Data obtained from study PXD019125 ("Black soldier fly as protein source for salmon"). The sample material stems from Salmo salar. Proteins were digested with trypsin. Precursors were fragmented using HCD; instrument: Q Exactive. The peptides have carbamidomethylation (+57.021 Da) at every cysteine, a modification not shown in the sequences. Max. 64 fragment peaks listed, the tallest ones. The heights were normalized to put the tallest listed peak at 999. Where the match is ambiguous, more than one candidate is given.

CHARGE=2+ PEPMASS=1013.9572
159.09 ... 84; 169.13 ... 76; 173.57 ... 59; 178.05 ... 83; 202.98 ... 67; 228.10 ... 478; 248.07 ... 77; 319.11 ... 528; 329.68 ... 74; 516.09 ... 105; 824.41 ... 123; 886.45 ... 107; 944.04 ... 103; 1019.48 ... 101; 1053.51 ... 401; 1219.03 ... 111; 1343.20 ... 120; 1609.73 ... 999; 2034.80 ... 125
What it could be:
1) SCAVPAECVSAAMNFGISR [0.90]
Elemental formula: C83H135N25O28S3
Theoretical neutral mass: 2025.9071 Da
Cleavages seen: 5 of 18
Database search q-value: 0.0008
Neutral mass: 2025.900 Da
Residues the ladder does not order: S1-C2, P5-V9, S10-A12, M13-R19
Assignments:
mz,ion
1609.73,y15
319.11,b3
1053.51,y10
824.41,y7
248.07,b2